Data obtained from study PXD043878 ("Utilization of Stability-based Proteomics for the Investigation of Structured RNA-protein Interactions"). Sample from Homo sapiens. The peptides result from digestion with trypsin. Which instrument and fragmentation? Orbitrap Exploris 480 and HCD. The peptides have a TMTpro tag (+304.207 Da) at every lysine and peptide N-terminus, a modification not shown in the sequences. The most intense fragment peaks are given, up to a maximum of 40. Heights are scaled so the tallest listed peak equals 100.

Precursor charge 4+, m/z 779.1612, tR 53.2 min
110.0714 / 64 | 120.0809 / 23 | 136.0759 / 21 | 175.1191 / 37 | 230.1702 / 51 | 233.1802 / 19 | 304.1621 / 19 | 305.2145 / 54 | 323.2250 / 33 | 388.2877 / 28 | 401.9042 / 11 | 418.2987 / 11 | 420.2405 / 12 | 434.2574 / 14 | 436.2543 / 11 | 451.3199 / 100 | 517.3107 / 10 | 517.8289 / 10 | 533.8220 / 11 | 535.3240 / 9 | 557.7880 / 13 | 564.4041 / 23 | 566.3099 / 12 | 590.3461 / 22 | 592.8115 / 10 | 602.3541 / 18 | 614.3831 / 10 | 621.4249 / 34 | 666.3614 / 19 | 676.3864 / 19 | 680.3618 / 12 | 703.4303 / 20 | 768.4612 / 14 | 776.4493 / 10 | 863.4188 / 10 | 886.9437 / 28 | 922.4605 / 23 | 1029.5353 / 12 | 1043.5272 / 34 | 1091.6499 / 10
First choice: EIEMASEERPPAQALEIM(+15.99)M(+15.99)GLK
Certainty: high
Modified residues: oxidation on M18 and oxidation on M19; Monoisotopic mass: 3112.6104 Da; Matched intensity: 38%; Bonds covered: 9 of 21; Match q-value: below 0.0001; Protein: Microtubule-associated protein 4 (MAP4, P27816); Organism: Homo sapiens; Measured neutral mass: 3112.616 Da; Order taken from the database: I2-E3, M4-Q13, L15-E16, I17-M18
Explained peaks: tag ion 305.2145 | b1 434.2574 | y1 451.3199 | y2 564.4041 | y3 621.4249 | b3 676.3864 | y4 768.4612 | b13(2+) 886.9437 | b14(2+) 922.4605 | b16(2+) 1043.5272